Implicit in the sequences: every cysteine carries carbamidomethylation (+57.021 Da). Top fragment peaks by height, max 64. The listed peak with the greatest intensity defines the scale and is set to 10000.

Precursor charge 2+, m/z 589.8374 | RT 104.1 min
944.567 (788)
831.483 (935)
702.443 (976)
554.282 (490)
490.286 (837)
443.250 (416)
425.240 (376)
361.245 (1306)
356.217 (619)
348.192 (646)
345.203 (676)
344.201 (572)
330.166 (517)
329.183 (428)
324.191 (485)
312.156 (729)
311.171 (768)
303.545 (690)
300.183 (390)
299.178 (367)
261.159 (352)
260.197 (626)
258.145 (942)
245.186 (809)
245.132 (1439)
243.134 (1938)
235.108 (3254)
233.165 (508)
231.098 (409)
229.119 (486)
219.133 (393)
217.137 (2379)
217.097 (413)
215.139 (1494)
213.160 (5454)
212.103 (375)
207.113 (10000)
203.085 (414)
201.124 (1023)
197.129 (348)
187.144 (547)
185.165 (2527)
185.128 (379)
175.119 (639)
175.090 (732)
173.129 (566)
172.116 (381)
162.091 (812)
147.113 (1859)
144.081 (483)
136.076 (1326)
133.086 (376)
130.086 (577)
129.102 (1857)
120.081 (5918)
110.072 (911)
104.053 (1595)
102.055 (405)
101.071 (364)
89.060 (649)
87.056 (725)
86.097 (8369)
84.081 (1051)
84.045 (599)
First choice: SFLEIVETLK (confidence 0.99)
PTMs: none | Molecular formula: C55H91N11O17 | Precursor error: +0.7 ppm | Share of listed intensity explained: 72% | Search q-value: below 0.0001 | Order taken from the database: S1-F2, I5-V6
Fragment annotation: y1 147.113; y2 260.197; y3 361.245; y4 490.286; y6 702.443; y7 831.483; y8 944.567; b2 235.108; b3 348.192; y1-H2O 129.102; y1-NH3 130.086; b2-H2O 217.097; a2 207.113; int IV-CO 185.165; int TL-CO 187.144; int TL-H2O 197.129; int VE-CO 201.124; int IV 213.160; int TL 215.139; int VE 229.119; int ET 231.098; int FL-CO 233.165; int LE 243.134; int FL 261.159; int VET-H2O 312.156; int VET 330.166; int LEI 356.217; int IVET 443.250; imm. E-H2O 84.045; imm. K-NH3 84.081; imm. L/I 86.097; imm. E 102.055; imm. F 120.081

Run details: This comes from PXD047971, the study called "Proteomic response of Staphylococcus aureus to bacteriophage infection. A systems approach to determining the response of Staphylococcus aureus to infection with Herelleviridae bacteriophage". Material from Staphylococcus aureus was analysed. The study asks how a phage-resistant clinical Staphylococcus aureus strain of sequence type 239 responds to infection with a Herelleviridae phage. Exponential cultures were either infected with phage vB_SauM-515A1 at MOI 10 or left uninfected for 30 min, in three biological replicates, and analysed by proteomics alongside transcriptomics. Cells were lysed with lysostaphin and deoxycholate, reduced with TCEP, alkylated with chloroacetamide, precipitated with chloroform-methanol, digested with trypsin and desalted on C18. Analysis was by nanoLC reversed-phase C18 on a Q Exactive HF-X with nano-ESI. Conditions of this sample: strain: SA191REV (sequence type 239); material: cells; medium: LB. Digestion: trypsin.